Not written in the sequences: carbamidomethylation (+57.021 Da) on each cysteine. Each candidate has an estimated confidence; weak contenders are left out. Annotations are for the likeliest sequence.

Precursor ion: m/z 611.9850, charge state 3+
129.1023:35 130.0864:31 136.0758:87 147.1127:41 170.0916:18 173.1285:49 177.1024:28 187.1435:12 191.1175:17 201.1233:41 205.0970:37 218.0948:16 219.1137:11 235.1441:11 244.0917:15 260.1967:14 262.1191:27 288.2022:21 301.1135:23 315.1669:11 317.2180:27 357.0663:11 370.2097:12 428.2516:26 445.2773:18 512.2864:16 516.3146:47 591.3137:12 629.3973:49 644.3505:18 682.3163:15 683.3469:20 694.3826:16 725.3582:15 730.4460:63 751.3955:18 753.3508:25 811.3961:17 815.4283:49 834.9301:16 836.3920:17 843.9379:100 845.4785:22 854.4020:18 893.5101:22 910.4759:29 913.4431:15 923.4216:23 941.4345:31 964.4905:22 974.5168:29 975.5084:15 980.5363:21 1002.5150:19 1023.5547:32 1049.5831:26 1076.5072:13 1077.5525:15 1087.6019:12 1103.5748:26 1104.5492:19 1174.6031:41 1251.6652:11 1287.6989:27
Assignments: -
First choice: no peptide assigned

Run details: Organisms in this study: Anaerostipes caccae and Pseudoramibacter alactolyticus. Recorded for this sample: material: cells; time: mid-exponential phase. Peptides were produced with trypsin as the protease. Acquired on Q Exactive with HCD.